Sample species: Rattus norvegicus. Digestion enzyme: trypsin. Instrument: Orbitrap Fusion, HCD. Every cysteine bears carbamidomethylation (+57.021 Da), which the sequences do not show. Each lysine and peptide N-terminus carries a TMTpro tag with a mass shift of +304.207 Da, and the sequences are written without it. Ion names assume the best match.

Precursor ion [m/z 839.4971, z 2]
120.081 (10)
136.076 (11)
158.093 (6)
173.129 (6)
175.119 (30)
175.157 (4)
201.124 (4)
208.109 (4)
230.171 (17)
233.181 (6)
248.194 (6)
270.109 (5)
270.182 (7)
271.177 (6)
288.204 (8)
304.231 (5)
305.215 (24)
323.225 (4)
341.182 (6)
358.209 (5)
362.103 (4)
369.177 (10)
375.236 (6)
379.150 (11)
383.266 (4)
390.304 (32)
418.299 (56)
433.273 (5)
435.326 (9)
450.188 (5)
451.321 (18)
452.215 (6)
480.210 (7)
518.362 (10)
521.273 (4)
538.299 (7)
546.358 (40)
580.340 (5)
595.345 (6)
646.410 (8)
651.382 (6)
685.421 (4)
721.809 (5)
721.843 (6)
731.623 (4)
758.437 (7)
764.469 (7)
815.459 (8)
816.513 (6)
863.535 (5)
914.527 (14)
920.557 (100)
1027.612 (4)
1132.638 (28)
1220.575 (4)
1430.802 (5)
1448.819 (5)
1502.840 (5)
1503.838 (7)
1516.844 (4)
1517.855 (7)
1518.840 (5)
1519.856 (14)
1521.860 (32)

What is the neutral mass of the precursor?
In daltons, 1676.980, from (m/z − 1.00728) × 2.

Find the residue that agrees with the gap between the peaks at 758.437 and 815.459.
The distance between the peaks is 57.022, which fits the residue mass of glycine (G), 57.021.

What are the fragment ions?
175.119: y1 +R; 288.204: y2 +I; 375.236: y3 +S; 538.299: y4 +Y; 651.382: y5 +L; 764.469: y6 +I; 863.535: y7 +V; 920.557: y8 +G; 1132.638: y10 +PD; 418.299: b1 +L; 546.358: b2 +Q; 758.437: b4 +PD; 815.459: b5 +G; 914.527: b6 +V; 1027.612: b7 +I; 158.093: y1-17; 271.177: y2-17; 358.209: y3-17; 521.273: y4-17; 390.304: a1; 518.362: a2; 173.129: internal SI-28; 201.124: internal SI; 270.109: internal PDG; 270.182: internal GVI; 369.177: internal PDGV; 383.266: internal GVIL; 595.345: internal PDGVIL; 136.076: immonium Y; 305.215: intact tag

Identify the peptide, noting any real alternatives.
1. LQPDGVILYSIR - 99%

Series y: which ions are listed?
y1, y2, y3, y4, y5, y6, y7, y8 and y10.

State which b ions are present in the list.
b1, b2, b4, b5, b6 and b7.

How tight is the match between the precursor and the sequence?
Theoretical m/z 839.4966; mass error +0.6 ppm.